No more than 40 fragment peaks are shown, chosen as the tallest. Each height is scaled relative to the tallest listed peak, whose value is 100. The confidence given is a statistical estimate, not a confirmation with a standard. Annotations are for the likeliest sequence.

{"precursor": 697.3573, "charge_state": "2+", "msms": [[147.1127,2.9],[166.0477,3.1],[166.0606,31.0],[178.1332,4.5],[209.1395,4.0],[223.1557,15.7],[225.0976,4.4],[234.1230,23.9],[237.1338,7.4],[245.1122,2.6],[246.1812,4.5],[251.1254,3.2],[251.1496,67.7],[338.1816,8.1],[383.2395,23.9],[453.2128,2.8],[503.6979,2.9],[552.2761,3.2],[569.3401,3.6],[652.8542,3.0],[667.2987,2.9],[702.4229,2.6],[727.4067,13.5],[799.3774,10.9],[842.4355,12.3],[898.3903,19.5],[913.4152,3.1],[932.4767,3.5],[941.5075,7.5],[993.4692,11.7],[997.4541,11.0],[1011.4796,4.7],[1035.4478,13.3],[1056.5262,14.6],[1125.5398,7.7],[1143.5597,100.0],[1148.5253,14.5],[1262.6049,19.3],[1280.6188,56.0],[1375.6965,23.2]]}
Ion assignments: [(147.11, "y1"), (246.18, "y2"), (383.24, "y3"), (569.34, "y5"), (727.41, "y7"), (842.44, "y8"), (941.51, "y9"), (1056.53, "y10"), (1143.56, "y11"), (1280.62, "y12"), (251.15, "b2"), (338.18, "b3"), (453.21, "b4"), (552.28, "b5"), (667.30, "b6"), (1011.48, "b10"), (1148.53, "b11"), (1125.54, "y11-18"), (1262.60, "y12-18"), (993.47, "b10-18"), (223.16, "a2"), (209.14, "VH-28 internal"), (225.10, "HS internal"), (237.13, "VH internal")]
Candidate: IHSDVDASSVHVK, secure
PTMs: none
Formula: C59H96N18O21
Calculated mass: 1392.6997 Da
Precursor error: +0.2 ppm
Share of listed intensity explained: 72%
Bond coverage: 10 of 12
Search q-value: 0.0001
Protein's organism: Homo sapiens
Cleavage: one end was not made by the enzyme

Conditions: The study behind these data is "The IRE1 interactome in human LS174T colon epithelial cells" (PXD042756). The analysed material came from Homo sapiens. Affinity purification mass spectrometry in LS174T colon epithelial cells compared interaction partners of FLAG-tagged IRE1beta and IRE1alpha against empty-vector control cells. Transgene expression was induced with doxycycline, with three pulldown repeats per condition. Experimental condition: strain: LS174T; material: colon epithelial cell line. Proteolytic enzyme: trypsin. MS instrument: Q Exactive. Fragments with a clear isotope pattern were recalculated as singly charged ions.